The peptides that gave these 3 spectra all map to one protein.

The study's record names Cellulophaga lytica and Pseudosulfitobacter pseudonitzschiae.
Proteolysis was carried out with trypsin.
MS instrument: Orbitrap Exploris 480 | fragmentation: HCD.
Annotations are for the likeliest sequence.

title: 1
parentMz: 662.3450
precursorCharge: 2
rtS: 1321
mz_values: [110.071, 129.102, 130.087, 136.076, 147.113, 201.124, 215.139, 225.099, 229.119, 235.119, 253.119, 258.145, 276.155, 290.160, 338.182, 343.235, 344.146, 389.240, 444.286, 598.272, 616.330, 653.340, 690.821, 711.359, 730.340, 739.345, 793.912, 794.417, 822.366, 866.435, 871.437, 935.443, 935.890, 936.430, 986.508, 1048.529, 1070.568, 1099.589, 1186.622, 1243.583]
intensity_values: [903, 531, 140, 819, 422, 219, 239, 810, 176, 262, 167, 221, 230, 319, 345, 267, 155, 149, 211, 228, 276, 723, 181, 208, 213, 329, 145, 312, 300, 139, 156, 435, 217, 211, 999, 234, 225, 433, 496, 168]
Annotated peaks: 147.113: y1 | 276.155: y2 | 389.240: y3 | 986.508: y8 | 1099.589: y9 | 1186.622: y10 | 225.099: b2 | 338.182: b3 | 822.366: b7 | 935.443: b8 | 1048.529: b9 | 129.102: y1-H2O | 130.087: y1-NH3 | 258.145: y2-H2O | 871.437: y7-H2O | 653.340: prec-H2O^2+ | 201.124: int SL | 598.272: int PEEEL | 711.359: int PEEELI | 110.071: imm H
Interpretation: HSLPEEELIEK
Est. probability: 99%
Other candidates: none in contention
Another precursor seems to contribute: LDDYPHTGSMSYGDTPVK (3+), giving 229.119: b2 | 343.235: y3 | 344.146: b3 | 444.286: y4 | 616.330: y6

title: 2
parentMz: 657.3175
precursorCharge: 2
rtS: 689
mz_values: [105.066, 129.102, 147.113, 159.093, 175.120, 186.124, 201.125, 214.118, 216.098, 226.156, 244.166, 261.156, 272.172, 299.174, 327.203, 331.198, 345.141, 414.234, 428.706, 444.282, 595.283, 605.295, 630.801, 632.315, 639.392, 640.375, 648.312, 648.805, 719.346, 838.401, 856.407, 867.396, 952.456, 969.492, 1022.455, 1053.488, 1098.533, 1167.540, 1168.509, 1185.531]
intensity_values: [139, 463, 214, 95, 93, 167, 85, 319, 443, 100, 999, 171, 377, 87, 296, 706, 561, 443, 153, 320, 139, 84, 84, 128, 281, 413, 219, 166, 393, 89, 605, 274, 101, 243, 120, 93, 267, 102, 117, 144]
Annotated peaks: 147.113: y1 | 261.156: y2 | 632.315: y5 | 719.346: y6 | 856.407: y7 | 428.706: y7^2+ | 969.492: y8 | 1098.533: y9 | 216.098: b2 | 345.141: b3 | 595.283: b5 | 867.396: b8 | 129.102: y1-H2O | 838.401: y7-H2O | 952.456: y8-NH3 | 648.312: prec-H2O^2+ | 648.805: prec-NH3^2+ | 159.093: imm W
Interpretation: SQEIHSGQWNK
Est. probability: 99%
Other candidates: none in contention

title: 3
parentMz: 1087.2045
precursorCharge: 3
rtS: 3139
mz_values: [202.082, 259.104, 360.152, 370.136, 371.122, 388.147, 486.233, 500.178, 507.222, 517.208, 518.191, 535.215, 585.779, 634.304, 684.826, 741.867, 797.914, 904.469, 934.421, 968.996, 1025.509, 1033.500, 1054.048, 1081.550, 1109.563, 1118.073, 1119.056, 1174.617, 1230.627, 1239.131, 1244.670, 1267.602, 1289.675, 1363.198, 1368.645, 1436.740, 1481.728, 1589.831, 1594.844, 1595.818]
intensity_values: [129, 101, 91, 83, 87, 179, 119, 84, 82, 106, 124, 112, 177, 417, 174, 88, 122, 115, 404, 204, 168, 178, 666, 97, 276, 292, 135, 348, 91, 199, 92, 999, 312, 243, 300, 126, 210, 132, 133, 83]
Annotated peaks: 934.421: y9 | 1033.500: y10 | 585.779: y11^2+ | 1267.602: y12 | 634.304: y12^2+ | 1368.645: y13 | 684.826: y13^2+ | 1481.728: y14 | 797.914: y15^2+ | 904.469: y17^2+ | 968.996: y18^2+ | 1054.048: y20^2+ | 1118.073: y21^2+ | 1174.617: y22^2+ | 1239.131: y23^2+ | 1289.675: y24^2+ | 1363.198: y25^2+ | 1436.740: y26^2+ | 202.082: b2 | 259.104: b3 | 388.147: b4 | 535.215: b5 | 486.233: y4-NH3 | 1109.563: y21-NH3^2+ | 1230.627: y23-NH3^2+ | 370.136: b4-H2O | 371.122: b4-NH3 | 517.208: b5-H2O | 518.191: b5-NH3 | 360.152: a4 | 507.222: a5
Interpretation: SNGEFFTELQGLENVILTPHVGGSTEEAQR
Est. probability: 99%
Other candidates: none in contention

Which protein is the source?
D-3-phosphoglycerate dehydrogenase (Celly_0320, F0RHP6, Cellulophaga lytica).

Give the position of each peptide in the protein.
HSLPEEELIEK (262-272), SQEIHSGQWNK (353-363), SNGEFFTELQGLENVILTPHVGGSTEEAQR (494-523).

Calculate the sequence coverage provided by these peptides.
8% of the protein: 52 of 630 residues.